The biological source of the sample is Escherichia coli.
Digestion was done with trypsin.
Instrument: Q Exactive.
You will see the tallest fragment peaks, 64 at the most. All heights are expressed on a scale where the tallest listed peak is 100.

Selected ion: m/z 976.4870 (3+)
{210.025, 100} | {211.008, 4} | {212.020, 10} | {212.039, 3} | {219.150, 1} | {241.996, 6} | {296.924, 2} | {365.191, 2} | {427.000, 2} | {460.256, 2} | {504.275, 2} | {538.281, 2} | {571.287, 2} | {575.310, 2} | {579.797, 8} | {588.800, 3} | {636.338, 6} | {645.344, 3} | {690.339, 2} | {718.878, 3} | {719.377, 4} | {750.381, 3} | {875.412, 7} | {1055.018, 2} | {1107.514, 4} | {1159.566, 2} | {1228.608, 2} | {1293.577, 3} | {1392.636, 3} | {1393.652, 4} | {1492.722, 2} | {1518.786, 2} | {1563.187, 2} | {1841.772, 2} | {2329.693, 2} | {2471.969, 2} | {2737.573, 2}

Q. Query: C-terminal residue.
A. K (lysine).

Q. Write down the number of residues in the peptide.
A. 28 residues in total.

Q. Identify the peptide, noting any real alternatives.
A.
1. QVHASINPVETLFVVDAMTGQDAANTAK: 0.99

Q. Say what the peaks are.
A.
b3+ 365.191
y5+ 504.275
b10++ 538.281
y6+ 575.310
b11-H2O++ 579.797
b11++ 588.800
b6+ 636.338
b12++ 645.344
y7+ 690.339
b13++ 718.878
b13++ isotope 719.377
b7+ 750.381
y9+ 875.412
y11+ 1107.514
b11-NH3+ 1159.566
y13+ 1293.577
y14+ 1392.636
b14-NH3+ 1518.786